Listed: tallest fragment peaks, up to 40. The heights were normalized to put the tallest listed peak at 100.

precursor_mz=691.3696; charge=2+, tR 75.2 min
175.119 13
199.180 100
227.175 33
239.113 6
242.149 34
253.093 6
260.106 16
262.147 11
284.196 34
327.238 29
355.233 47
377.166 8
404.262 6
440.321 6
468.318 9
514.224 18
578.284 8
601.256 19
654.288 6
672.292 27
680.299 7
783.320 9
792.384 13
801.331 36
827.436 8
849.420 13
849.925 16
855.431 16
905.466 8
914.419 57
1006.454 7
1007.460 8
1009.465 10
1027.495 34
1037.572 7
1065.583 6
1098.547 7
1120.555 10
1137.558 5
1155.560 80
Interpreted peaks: 377.166 y3; 514.224 y4; 601.256 y5; 672.292 y6; 801.331 y7; 914.419 y8; 1027.495 y9; 1098.547 y10; 1155.560 y11; 578.284 y11 2+; 227.175 b2; 284.196 b3; 355.233 b4; 468.318 b5; 654.288 y6-H2O; 783.320 y7-H2O; 1137.558 y11-H2O; 199.180 a2; 327.238 a4; 440.321 a5; 242.149 internal IGA; 253.093 internal HD
Match: LIGAIIEASHDDK - very high, 99%
Modifications: none; Theoretical neutral mass: 1380.7249 Da; Bonds covered: 9 of 12; From protein: Proline--tRNA ligase (proS, Q5LUD3); Protein positions: 324-336; Neutral mass: 1380.725 Da; Residues the ladder does not order: D11-K13

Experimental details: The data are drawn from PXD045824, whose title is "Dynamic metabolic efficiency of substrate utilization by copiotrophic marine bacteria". Species in the dataset: Alteromonas macleodii and Ruegeria pomeroyi DSS-3. Digestion of the proteins employed trypsin. Spectrometer: Orbitrap Fusion.